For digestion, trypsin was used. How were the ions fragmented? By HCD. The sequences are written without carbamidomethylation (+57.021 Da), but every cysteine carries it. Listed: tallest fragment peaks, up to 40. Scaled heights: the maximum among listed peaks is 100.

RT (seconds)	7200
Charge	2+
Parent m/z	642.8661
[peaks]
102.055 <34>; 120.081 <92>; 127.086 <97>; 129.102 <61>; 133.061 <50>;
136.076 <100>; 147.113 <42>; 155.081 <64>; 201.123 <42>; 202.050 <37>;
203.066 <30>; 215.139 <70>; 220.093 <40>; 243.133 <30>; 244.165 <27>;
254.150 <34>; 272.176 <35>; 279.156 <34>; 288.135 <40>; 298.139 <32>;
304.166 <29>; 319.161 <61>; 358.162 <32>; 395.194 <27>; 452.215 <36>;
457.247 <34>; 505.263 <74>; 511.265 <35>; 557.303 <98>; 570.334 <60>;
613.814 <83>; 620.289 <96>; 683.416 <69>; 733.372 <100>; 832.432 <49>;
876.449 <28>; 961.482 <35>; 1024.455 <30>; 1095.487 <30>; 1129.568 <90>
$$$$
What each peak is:
- 133.061: y_1
- 220.093: y_2
- 505.263: y_5
- 457.247: b_4
- 570.334: b_5
- 683.416: b_6
- 203.066: y_2-NH3
Leading candidate: IPM(+15.99)VLIPATLSN
Confidence: 70%
Alternative assignments: IPM(+15.99)VLIPATISN (prob. 30%)
The I/L forms fit the peaks equally well.